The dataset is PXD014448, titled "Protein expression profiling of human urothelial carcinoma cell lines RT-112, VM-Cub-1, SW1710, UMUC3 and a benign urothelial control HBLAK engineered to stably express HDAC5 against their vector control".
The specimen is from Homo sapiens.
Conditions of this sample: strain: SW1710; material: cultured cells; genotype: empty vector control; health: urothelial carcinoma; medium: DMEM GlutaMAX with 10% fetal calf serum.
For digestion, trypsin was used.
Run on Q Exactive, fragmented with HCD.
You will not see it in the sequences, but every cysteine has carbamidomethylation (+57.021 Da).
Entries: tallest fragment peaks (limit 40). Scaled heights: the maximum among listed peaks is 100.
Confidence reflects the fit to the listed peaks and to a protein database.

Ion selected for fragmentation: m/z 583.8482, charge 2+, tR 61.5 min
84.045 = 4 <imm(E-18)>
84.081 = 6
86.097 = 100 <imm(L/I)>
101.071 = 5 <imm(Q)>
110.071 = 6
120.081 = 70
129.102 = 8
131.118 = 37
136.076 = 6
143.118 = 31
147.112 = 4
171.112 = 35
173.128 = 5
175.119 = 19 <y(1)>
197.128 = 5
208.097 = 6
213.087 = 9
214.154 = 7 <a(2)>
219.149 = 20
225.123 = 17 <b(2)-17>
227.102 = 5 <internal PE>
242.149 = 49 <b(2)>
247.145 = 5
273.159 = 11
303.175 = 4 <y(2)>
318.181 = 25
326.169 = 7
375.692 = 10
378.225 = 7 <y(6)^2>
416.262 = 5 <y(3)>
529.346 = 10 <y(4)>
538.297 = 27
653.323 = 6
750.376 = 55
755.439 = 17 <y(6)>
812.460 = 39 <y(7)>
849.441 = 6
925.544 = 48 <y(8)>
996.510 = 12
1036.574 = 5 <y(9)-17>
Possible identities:
  LQLGPEILQR, near certain, 99%
Modifications: none; Molecular formula: C52H91N15O15; Monoisotopic mass: 1165.6819 Da; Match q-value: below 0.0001; Source protein: Alpha-methylacyl-CoA racemase (AMACR, Q9UHK6); Location: 88-97; Organism: Homo sapiens
Probably mixed in: AVFVPDIYSR, 2+, precursor 583.81. Ions: b(2) 171.112, b(3) 318.181, y(4) 538.297, y(5) 653.323, y(6) 750.376, y(7) 849.441, y(8) 996.510